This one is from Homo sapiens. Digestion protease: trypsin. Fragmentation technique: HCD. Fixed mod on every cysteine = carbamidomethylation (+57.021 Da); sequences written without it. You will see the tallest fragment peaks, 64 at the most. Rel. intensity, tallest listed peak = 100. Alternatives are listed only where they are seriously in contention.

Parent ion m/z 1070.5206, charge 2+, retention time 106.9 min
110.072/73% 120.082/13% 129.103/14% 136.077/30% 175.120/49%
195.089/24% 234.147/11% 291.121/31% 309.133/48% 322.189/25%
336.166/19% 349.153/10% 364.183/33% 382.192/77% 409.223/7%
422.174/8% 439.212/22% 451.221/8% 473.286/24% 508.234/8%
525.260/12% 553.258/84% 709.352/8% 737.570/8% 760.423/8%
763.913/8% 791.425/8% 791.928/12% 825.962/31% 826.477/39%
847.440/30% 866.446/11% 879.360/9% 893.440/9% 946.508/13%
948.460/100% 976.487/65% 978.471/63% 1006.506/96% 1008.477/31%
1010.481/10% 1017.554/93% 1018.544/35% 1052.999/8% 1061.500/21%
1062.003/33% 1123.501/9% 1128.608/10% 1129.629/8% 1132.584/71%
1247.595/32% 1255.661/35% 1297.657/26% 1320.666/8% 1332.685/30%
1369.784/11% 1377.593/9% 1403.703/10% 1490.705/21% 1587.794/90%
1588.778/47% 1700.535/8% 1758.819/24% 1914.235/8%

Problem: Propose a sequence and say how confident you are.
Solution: MIHGNPSGVDN[+0.9840]AVSTWGGALR, probability 99%

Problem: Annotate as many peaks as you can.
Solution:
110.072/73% [imm. H] 120.082/13% [unassigned] 129.103/14% [unassigned] 136.077/30% [unassigned] 175.120/49% [y1]
195.089/24% [internal HG] 234.147/11% [unassigned] 291.121/31% [unassigned] 309.133/48% [internal HGN] 322.189/25% [unassigned]
336.166/19% [unassigned] 349.153/10% [unassigned] 364.183/33% [b3-H2O] 382.192/77% [b3] 409.223/7% [unassigned]
422.174/8% [unassigned] 439.212/22% [b4] 451.221/8% [unassigned] 473.286/24% [y5] 508.234/8% [unassigned]
525.260/12% [a5] 553.258/84% [b5] 709.352/8% [unassigned] 737.570/8% [unassigned] 760.423/8% [y7]
763.913/8% [unassigned] 791.425/8% [unassigned] 791.928/12% [unassigned] 825.962/31% [unassigned] 826.477/39% [unassigned]
847.440/30% [y8] 866.446/11% [unassigned] 879.360/9% [unassigned] 893.440/9% [b9] 946.508/13% [y9]
948.460/100% [y19²⁺] 976.487/65% [unassigned] 978.471/63% [unassigned] 1006.506/96% [unassigned] 1008.477/31% [b10]
1010.481/10% [unassigned] 1017.554/93% [y10] 1018.544/35% [unassigned] 1052.999/8% [unassigned] 1061.500/21% [precursor-H2O²⁺]
1062.003/33% [precursor-NH3²⁺] 1123.501/9% [b11] 1128.608/10% [unassigned] 1129.629/8% [unassigned] 1132.584/71% [y11]
1247.595/32% [y12] 1255.661/35% [unassigned] 1297.657/26% [unassigned] 1320.666/8% [unassigned] 1332.685/30% [unassigned]
1369.784/11% [unassigned] 1377.593/9% [unassigned] 1403.703/10% [y14] 1490.705/21% [y15] 1587.794/90% [y16]
1588.778/47% [unassigned] 1700.535/8% [unassigned] 1758.819/24% [y18] 1914.235/8% [unassigned]

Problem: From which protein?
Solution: Mevalonate kinase (MVK, Q03426), residues 195 to 215.

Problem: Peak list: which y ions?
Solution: y1, y5, y7, y8, y9, y10, y11, y12, y14, y15, y16, y18 and y19.

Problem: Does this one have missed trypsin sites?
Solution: No.